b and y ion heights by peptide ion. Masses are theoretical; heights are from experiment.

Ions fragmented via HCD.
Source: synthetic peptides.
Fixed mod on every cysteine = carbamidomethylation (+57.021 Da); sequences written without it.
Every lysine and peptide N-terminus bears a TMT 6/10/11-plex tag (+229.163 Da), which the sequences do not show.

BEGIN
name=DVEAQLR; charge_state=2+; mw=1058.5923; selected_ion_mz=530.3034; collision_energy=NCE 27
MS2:
1. 175.119 : 999 "y1"
2. 288.203 : 70 "y2"
3. 345.197 : 869 "b1"
4. 416.262 : 40 "y3"
5. 444.266 : 130 "b2"
6. 487.299 : 529 "y4"
7. 573.308 : 649 "b3"
8. 616.341 : 120 "y5"
9. 644.345 : 170 "b4"
10. 715.410 : 490 "y6"
11. 772.404 : 460 "b5"
12. 885.488 : 370 "b6"
END

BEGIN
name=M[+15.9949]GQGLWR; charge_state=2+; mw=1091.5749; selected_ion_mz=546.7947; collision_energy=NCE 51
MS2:
1. 175.119 : 999 "y1"
2. 361.198 : 140 "y2"
3. 377.206 : 20 "b1"
4. 434.227 : 20 "b2"
5. 474.282 : 30 "y3"
6. 531.304 : 100 "y4"
7. 562.286 : 30 "b3"
8. 619.307 : 40 "b4"
9. 659.362 : 50 "y5"
10. 716.384 : 370 "y6"
END

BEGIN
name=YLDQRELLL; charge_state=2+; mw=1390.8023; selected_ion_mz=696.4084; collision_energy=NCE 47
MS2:
1. 132.102 : 40 "y1"
2. 245.186 : 130 "y2"
3. 393.234 : 849 "b1"
4. 453.256 : 140 "b5(2+)"
5. 500.295 : 20 "y8(2+)"
6. 506.318 : 430 "b2"
7. 517.777 : 50 "b6(2+)"
8. 574.319 : 10 "b7(2+)"
9. 621.345 : 999 "b3"
10. 643.414 : 50 "y5"
11. 749.403 : 140 "b4"
12. 771.472 : 370 "y6"
13. 886.499 : 40 "y7"
14. 999.583 : 20 "y8"
END

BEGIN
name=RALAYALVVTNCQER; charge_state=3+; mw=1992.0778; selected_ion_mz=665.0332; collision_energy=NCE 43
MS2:
1. 175.119 : 929 "y1"
2. 193.639 : 90 "b1(2+)"
3. 229.158 : 110 "b2(2+)"
4. 285.700 : 100 "b3(2+)"
5. 304.162 : 100 "y2"
6. 321.218 : 260 "b4(2+)"
7. 386.271 : 180 "b1"
8. 402.750 : 789 "b5(2+)"
9. 432.220 : 100 "y3"
10. 438.269 : 999 "b6(2+)"
11. 457.308 : 50 "b2"
12. 494.811 : 539 "b7(2+)"
13. 544.345 : 170 "b8(2+)"
14. 570.393 : 60 "b3"
15. 592.251 : 170 "y4"
16. 641.430 : 250 "b4"
17. 644.403 : 40 "b10(2+)"
18. 701.424 : 30 "b11(2+)"
19. 706.294 : 200 "y5"
20. 804.493 : 360 "b5"
21. 807.341 : 460 "y6"
22. 875.530 : 529 "b6"
23. 906.410 : 460 "y7"
24. 988.614 : 280 "b7"
25. 1005.478 : 170 "y8"
26. 1087.682 : 40 "b8"
END

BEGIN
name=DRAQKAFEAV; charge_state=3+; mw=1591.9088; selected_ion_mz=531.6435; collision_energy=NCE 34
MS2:
1. 118.086 : 772 "y1"
2. 189.123 : 772 "y2"
3. 251.153 : 545 "b2(2+)"
4. 286.671 : 136 "b3(2+)"
5. 318.166 : 45 "y3"
6. 345.197 : 454 "b1"
7. 350.701 : 136 "b4(2+)"
8. 501.298 : 91 "b2"
9. 529.330 : 136 "b5(2+)"
10. 546.816 : 91 "y8(2+)"
11. 564.848 : 227 "b6(2+)"
12. 572.335 : 136 "b3"
13. 624.867 : 999 "y9(2+)"
14. 638.382 : 318 "b7(2+)"
15. 700.394 : 136 "b4"
16. 702.904 : 908 "b8(2+)"
17. 738.422 : 272 "b9(2+)"
18. 893.529 : 45 "y6"
19. 1092.625 : 91 "y8"
END

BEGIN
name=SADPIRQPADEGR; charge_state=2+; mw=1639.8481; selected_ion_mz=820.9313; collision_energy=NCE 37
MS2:
1. 175.119 : 180 "y1"
2. 232.140 : 360 "y2"
3. 317.202 : 60 "b1"
4. 361.183 : 639 "y3"
5. 388.239 : 50 "b2"
6. 499.285 : 20 "b7(2+)"
7. 503.266 : 829 "b3"
8. 569.802 : 999 "y10(2+)"
9. 640.843 : 80 "b10(2+)"
10. 644.300 : 100 "y6"
11. 733.875 : 30 "b12(2+)"
12. 772.358 : 60 "y7"
13. 869.504 : 40 "b6"
14. 1138.596 : 150 "y10"
15. 1280.680 : 210 "b10"
16. 1409.722 : 30 "b11"
END

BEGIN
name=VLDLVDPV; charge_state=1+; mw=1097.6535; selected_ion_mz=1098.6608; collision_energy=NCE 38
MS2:
1. 215.139 : 50 "y2"
2. 329.239 : 310 "b1"
3. 330.166 : 10 "y3"
4. 442.323 : 130 "b2"
5. 557.350 : 999 "b3"
6. 670.434 : 290 "b4"
7. 769.502 : 90 "b5"
8. 884.529 : 220 "b6"
END

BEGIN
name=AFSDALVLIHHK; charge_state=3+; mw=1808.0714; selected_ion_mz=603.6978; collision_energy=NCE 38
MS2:
1. 257.171 : 310 "y2(2+)"
2. 301.207 : 70 "b1"
3. 325.700 : 460 "y3(2+)"
4. 376.276 : 809 "y1"
5. 382.242 : 70 "y4(2+)"
6. 438.784 : 50 "y5(2+)"
7. 448.276 : 40 "b2"
8. 488.319 : 30 "y6(2+)"
9. 513.335 : 999 "y2"
10. 535.308 : 30 "b3"
11. 580.379 : 20 "y8(2+)"
12. 648.879 : 20 "b10(2+)"
13. 650.394 : 300 "y3"
14. 721.372 : 440 "b5"
15. 763.478 : 110 "y4"
16. 834.456 : 589 "b6"
17. 876.562 : 60 "y5"
18. 933.524 : 380 "b7"
19. 975.630 : 20 "y6"
20. 1046.608 : 200 "b8"
21. 1159.692 : 50 "b9"
END

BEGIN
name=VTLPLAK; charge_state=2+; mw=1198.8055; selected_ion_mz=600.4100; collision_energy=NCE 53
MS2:
1. 329.239 : 999 "b1"
2. 376.276 : 380 "y1"
3. 430.286 : 939 "b2"
4. 447.313 : 370 "y2"
5. 543.370 : 200 "b3"
6. 560.397 : 100 "y3"
7. 640.423 : 60 "b4"
8. 657.450 : 410 "y4"
9. 770.534 : 50 "y5"
END